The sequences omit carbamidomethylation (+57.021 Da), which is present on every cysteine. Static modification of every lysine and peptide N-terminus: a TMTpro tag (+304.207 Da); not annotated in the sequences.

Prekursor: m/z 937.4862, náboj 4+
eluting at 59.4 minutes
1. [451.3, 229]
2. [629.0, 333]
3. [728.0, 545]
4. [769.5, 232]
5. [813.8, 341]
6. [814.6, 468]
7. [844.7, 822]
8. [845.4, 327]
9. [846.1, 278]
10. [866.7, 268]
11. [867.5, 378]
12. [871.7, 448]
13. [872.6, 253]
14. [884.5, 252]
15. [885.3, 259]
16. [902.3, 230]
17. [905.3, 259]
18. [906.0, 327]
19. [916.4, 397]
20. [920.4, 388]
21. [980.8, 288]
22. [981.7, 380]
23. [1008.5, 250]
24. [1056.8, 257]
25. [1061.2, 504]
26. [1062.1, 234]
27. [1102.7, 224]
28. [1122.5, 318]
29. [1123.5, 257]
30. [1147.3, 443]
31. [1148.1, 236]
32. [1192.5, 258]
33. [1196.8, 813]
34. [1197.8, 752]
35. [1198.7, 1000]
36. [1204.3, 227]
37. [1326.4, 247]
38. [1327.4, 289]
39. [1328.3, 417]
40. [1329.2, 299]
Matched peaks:
451.3 → y1 +K
629.0 → y5++
1061.2 → y13++
1147.3 → y15++ +GD
1204.3 → y16++ +D
728.0 → b8++
813.8 → b10++ +GD
1056.8 → b21+++
ID: KDLGSTEDGDGTDDFLTDKEDEK (prob. 90%)
Mods: only the fixed ones
Elemental formula: C135[13C]28H260N30[15N]8O60
Bond coverage: 6 of 22
Protein: Surfeit locus protein 2 (SURF2, Q15527)
Organism: Homo sapiens
Measured neutral mass: 3745.916 Da
Order not fixed by the main ion series: K1-E7, G9-D10, G11-D18, K19-D21

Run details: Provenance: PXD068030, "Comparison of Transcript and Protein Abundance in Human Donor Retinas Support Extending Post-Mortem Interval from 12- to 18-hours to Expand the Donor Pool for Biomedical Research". Sample species: Homo sapiens. Sample conditions: material: retina (macular punch inferior to fovea); mixed in multiplex: post-mortem interval 12 h and 18 h, 7 donors; fraction: high pH fraction 22% acetonitrile. The proteins had been digested by trypsin. Tandem mass spectra were obtained on Orbitrap Eclipse by means of CID fragmentation. MS2 resolution: low (0.5 m/z tolerance).